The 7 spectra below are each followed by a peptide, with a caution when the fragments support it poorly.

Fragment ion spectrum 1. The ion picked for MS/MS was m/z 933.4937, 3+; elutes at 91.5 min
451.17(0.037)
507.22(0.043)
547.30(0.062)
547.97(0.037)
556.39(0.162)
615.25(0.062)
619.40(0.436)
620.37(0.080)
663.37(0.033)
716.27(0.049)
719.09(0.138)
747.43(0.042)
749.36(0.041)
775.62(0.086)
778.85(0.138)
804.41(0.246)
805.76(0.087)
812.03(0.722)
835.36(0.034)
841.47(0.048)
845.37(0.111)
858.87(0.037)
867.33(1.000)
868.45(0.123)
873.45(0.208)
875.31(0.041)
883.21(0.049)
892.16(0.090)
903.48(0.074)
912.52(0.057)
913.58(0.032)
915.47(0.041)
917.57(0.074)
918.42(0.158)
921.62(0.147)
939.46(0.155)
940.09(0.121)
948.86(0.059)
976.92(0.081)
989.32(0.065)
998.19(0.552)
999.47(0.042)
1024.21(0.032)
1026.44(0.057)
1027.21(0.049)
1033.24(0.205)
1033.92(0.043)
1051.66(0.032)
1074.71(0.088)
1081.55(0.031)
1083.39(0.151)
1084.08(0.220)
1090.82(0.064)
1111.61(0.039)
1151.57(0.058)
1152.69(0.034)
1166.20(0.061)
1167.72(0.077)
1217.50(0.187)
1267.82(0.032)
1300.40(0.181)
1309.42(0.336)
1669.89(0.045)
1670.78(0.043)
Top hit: no reliable match
Observed mass: 2797.459 Da

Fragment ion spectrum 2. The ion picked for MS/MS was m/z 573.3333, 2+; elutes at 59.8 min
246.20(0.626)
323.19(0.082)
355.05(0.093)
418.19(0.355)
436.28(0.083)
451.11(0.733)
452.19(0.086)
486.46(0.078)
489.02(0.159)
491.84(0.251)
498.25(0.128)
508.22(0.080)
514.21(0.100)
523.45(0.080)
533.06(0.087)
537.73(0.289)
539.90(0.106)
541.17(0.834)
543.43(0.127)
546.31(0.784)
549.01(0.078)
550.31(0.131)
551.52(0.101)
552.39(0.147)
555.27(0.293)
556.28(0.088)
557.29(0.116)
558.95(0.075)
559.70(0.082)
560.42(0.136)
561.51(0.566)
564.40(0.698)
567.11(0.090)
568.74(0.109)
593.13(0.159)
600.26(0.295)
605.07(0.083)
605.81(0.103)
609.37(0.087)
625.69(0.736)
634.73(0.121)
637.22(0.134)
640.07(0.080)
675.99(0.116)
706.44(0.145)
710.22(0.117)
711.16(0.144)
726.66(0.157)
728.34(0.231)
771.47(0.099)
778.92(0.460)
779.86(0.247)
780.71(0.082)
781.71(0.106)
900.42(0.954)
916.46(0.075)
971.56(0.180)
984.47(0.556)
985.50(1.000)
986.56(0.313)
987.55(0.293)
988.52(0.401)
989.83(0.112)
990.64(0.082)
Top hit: (+304.21)-LQPQEAR [medium, 65%]; else something else [very low, 35%]
Observed mass: 1144.652 Da
Fragment ions: y2+ 246.20, b1+ 418.19, b2+ 546.31, precursor-H2O++ 564.40, y5+ 600.26, y6+ 728.34, b4+ 771.47, b5+ 900.42, b6+ 971.56

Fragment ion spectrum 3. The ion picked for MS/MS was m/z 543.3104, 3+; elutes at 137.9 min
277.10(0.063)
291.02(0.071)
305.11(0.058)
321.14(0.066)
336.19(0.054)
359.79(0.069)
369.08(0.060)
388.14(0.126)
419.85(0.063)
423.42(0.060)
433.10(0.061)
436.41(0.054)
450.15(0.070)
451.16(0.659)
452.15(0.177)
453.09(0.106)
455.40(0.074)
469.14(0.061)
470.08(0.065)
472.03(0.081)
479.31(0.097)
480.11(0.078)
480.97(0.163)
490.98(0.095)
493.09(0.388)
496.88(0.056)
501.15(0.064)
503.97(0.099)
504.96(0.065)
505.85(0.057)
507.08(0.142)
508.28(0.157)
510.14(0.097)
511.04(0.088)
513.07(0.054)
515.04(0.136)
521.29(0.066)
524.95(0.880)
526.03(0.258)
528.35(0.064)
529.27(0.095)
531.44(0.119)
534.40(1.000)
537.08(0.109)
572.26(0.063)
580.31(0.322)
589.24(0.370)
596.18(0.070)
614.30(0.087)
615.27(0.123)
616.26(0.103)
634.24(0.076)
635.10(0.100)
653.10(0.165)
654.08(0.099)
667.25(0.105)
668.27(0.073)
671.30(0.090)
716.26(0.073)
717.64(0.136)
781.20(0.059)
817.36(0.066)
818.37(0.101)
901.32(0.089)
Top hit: (+304.21)-PGLVDDFEK(+304.21) [very low, 35%]; else (+304.21)-EEREISEK(+304.21) [very low, 10%]; else something else [low, 55%]
More than one peptide fits the precursor and some of the fragments.
Observed mass: 1626.909 Da
Fragment ions for the first candidate: b4++ 336.19, y1+ or b6++ 451.16, y5++ 479.31, b7++ 524.95, y6++ 529.27, b3+ 572.26, y2+ 580.31, b8++ 589.24, y8++ 614.30, b4+ 671.30, b6+ 901.32

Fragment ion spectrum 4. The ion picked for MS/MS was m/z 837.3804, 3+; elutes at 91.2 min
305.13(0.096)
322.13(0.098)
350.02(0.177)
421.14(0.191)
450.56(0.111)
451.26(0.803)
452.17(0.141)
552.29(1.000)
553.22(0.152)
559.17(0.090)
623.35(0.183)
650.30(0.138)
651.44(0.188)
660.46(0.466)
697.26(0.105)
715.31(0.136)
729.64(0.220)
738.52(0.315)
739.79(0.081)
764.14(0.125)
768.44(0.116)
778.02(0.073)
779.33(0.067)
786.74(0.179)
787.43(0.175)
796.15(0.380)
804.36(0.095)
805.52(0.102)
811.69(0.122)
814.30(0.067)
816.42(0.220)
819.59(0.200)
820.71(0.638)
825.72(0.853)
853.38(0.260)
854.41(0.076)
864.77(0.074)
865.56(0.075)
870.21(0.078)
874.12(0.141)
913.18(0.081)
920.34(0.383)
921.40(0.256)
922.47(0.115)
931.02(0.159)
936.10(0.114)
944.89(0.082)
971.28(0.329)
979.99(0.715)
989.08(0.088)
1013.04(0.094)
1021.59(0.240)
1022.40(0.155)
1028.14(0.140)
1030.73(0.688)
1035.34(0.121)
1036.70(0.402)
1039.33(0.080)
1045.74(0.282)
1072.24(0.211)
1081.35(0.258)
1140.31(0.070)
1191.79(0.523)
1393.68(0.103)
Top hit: no peptide assigned
Observed mass: 2509.119 Da

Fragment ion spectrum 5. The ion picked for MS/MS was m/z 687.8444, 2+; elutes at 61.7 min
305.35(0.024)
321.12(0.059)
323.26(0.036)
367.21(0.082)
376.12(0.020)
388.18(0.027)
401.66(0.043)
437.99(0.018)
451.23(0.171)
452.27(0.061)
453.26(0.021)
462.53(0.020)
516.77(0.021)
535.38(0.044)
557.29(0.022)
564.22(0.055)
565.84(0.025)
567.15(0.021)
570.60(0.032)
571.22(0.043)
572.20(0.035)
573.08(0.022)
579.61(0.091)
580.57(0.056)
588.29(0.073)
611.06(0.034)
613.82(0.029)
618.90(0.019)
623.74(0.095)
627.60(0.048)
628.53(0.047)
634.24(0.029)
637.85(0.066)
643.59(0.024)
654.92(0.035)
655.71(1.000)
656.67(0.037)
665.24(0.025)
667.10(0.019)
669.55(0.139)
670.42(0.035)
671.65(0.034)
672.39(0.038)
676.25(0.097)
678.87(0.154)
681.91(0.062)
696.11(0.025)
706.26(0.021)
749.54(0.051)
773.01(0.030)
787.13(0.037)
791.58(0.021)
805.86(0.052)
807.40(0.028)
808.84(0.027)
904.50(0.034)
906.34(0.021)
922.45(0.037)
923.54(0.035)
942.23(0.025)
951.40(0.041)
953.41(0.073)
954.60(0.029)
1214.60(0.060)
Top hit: unidentified
Observed mass: 1373.674 Da

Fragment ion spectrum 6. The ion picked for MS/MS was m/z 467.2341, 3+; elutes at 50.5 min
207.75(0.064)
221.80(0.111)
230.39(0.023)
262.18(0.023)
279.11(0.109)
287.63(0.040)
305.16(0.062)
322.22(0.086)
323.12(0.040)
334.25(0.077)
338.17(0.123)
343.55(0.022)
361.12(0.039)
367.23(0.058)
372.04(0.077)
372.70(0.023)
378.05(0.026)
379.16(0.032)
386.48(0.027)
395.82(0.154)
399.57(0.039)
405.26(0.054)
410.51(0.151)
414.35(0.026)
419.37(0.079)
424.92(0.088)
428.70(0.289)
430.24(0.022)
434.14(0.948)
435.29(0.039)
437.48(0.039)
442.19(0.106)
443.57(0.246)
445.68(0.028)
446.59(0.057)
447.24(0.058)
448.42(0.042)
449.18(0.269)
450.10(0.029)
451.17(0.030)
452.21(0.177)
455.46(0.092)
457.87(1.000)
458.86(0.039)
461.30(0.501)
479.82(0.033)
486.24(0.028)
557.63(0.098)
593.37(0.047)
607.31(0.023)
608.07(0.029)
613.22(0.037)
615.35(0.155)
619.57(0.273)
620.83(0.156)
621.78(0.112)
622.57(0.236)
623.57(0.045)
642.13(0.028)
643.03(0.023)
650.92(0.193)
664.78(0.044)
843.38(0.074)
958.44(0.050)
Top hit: no reliable match
Observed mass: 1398.680 Da

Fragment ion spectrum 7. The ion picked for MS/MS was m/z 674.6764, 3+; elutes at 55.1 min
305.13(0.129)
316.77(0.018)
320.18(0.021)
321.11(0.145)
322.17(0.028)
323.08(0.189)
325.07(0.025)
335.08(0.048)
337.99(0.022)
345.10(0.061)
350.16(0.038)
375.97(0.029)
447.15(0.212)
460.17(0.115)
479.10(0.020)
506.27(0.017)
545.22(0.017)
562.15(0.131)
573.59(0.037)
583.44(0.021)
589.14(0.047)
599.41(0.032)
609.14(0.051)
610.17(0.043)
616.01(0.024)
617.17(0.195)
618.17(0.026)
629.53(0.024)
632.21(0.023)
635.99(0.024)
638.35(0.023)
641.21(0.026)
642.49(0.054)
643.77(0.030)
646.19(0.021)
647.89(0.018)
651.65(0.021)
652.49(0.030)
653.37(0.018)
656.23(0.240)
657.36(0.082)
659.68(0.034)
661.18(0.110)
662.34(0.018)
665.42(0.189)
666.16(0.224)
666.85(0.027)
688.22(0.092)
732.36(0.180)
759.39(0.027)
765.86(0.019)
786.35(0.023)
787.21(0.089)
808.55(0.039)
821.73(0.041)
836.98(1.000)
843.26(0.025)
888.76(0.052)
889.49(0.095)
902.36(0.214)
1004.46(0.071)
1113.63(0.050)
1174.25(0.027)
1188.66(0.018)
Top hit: no confident match
Observed mass: 2021.007 Da

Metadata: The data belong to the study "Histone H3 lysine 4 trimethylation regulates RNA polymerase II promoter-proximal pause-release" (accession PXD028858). Sampled organism(s): Mus musculus. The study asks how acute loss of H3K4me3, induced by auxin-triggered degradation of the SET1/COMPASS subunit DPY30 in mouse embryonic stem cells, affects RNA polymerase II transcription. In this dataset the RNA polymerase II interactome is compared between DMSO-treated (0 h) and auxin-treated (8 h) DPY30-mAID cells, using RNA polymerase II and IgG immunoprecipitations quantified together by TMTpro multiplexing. Cell lysates immunoprecipitated with anti-RNAPII (8WG16) or IgG, on-bead trypsin/LysC digestion, TMTpro labelling, pooled, high-pH reversed-phase fractionation into 4 fractions plus unfractionated; nanoAcquity LC on Orbitrap Fusion Lumos. Sample details: strain: E14 embryonic stem cells, DPY30-mAID; material: cells; extract: immunoprecipitate; mixed conditions: vehicle (DMSO) 0 h and auxin 8 h; anti-RNA polymerase II and IgG control pull-downs. The protein sample was treated with trypsin for digestion. These are CID spectra acquired on Orbitrap Fusion Lumos. Expect fragment mass errors of up to 0.5 m/z.